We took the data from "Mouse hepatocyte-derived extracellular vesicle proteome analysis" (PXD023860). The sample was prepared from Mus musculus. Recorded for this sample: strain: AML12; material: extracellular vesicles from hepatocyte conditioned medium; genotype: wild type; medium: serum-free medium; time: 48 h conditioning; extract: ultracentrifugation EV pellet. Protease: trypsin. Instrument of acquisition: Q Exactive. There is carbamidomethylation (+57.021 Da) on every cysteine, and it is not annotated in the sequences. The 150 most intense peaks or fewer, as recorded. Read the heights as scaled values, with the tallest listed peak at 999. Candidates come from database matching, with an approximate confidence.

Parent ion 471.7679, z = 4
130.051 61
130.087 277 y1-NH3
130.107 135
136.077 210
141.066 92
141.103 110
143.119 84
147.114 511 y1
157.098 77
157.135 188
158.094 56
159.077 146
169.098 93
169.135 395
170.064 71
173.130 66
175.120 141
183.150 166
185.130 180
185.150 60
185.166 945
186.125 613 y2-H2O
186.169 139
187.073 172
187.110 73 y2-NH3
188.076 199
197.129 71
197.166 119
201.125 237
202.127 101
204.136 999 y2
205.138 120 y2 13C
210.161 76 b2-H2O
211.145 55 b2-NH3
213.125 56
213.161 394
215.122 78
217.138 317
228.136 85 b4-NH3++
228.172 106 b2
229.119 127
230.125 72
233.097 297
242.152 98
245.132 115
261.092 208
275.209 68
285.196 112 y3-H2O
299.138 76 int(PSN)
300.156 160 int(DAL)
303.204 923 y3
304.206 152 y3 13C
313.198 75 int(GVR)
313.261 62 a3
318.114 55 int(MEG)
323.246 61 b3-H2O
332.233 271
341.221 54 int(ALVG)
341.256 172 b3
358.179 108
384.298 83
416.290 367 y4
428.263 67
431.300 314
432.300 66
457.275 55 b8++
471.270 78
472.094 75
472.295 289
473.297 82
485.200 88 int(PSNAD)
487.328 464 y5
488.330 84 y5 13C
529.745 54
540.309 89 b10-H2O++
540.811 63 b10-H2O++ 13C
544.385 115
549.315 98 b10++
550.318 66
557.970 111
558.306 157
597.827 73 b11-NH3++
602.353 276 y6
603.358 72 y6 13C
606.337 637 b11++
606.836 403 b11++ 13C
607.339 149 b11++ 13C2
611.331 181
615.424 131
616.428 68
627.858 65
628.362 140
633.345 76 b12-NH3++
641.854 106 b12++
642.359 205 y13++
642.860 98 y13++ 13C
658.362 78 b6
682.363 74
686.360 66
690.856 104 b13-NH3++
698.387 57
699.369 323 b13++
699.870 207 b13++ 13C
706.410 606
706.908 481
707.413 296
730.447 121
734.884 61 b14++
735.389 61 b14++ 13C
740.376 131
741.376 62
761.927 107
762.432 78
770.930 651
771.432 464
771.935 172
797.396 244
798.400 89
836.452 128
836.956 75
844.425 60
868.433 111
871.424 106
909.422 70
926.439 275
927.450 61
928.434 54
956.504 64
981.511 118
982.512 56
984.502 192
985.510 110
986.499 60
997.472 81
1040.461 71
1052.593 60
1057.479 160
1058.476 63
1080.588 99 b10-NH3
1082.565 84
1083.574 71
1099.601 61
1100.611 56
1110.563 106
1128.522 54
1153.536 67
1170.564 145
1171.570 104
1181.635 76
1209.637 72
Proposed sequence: KVLMEGVRPSNADALVGK
Confidence: 99%
Competing matches: none found
Mods: none | Monoisotopic mass: 1883.0299 Da | Error: +6.7 ppm | Bonds covered: 13 of 17 | Organism: Mus musculus | Measured neutral mass: 1883.042 Da | Residues whose order the peaks leave open: K1-V2, M4-E5, V7-R8, P9-S10